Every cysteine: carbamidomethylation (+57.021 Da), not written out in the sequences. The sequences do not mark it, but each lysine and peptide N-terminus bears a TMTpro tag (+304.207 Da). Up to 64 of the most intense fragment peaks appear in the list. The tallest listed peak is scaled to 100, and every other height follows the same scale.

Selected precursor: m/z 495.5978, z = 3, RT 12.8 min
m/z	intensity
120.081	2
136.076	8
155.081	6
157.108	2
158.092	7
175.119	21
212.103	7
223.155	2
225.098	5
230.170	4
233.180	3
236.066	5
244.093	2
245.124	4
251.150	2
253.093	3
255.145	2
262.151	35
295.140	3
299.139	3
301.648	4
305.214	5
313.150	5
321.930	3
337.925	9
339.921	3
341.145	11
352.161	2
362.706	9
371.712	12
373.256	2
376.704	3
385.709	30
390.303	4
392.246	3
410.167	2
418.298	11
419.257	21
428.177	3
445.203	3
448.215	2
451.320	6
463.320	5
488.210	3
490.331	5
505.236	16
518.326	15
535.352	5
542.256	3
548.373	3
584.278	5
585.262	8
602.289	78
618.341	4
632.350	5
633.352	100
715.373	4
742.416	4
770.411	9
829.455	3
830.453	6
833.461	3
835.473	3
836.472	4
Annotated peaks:
  175.12 y1
  262.15 y2
  448.22 y4
  505.24 y5
  602.29 y6
  301.65 y6++
  715.37 y7
  419.26 b1
  518.33 b2
  633.35 b3
  770.41 b4
  385.71 b4++
  157.11 y1-H2O
  158.09 y1-NH3
  245.12 y2-NH3
  488.21 y5-NH3
  584.28 y6-H2O
  585.26 y6-NH3
  376.70 b4-H2O++
  490.33 a2
  742.42 a4
  155.08 PG internal
  212.10 PGG internal
  223.16 HL-CO internal
  225.10 DH-CO internal
  244.09 GGE internal
  251.15 HL internal
  253.09 DH internal
  341.15 PGGE internal
  352.16 VDH internal
  428.18 PGGES internal
  305.21 tag ion
Interpretation: NVDHLPGGESR - 99%
Mods: only the fixed ones; Calculated mass: 1483.7704 Da; Precursor error: +0.8 ppm; Explained intensity: 74%; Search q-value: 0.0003; Neutral mass: 1483.772 Da

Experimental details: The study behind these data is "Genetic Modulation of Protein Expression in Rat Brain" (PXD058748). In terms of species, the sample is from Rattus norvegicus. Sample conditions: material: whole brain. The peptides come from proteins digested with trypsin. The instrument in this experiment was Orbitrap Fusion; ions were fragmented by HCD.